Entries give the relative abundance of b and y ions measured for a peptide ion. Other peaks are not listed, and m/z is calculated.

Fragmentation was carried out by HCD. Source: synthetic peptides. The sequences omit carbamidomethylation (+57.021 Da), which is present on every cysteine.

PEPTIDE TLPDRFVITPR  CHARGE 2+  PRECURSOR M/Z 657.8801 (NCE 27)
> 175.12 : 574 y1+
> 215.14 : 131 b2+
> 272.17 : 99 y2+
> 444.77 : 999 y7++
> 550.81 : 296 y9++
> 829.46 : 211 b7+
> 1043.59 : 178 b9+

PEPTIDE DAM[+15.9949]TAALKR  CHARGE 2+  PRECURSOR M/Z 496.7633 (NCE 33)
> 175.12 : 299 y1+
> 187.07 : 282 b2+
> 279.69 : 35 y5++
> 303.21 : 110 y2+
> 330.21 : 42 y6++
> 334.11 : 235 b3+
> 403.73 : 241 y7++
> 416.30 : 175 y3+
> 435.15 : 56 b4+
> 439.25 : 125 y8++
> 487.34 : 513 y4+
> 506.19 : 19 b5+
> 558.37 : 686 y5+
> 577.23 : 17 b6+
> 659.42 : 999 y6+
> 806.46 : 131 y7+

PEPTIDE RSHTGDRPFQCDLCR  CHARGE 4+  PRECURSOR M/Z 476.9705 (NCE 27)
> 175.12 : 187 y1+
> 191.10 : 321 b3++
> 241.63 : 226 b4++
> 244.14 : 59 b2+
> 270.14 : 49 b5++
> 270.80 : 20 b7+++
> 327.65 : 24 b6++
> 335.15 : 305 y2+
> 352.18 : 29 b9+++
> 362.15 : 93 y5++
> 381.20 : 682 b3+
> 394.86 : 371 b10+++
> 405.70 : 55 b7++
> 417.86 : 19 y9+++
> 426.18 : 19 y6++
> 448.21 : 30 b11+++
> 448.23 : 483 y3+
> 456.20 : 66 y10+++
> 475.21 : 27 y11+++
> 486.55 : 326 b12+++
> 508.89 : 126 y12+++
> 524.24 : 52 b13+++
> 527.76 : 224 b9++
> 548.24 : 34 y8++
> 554.58 : 66 y13+++
> 563.26 : 475 y4+
> 591.79 : 353 b10++
> 626.29 : 117 y9++
> 654.30 : 22 b6+
> 671.81 : 46 b11++
> 683.80 : 168 y10++
> 712.31 : 999 y11++
> 723.29 : 493 y5+
> 729.32 : 269 b12++
> 762.84 : 619 y12++
> 785.86 : 32 b13++
> 851.35 : 31 y6+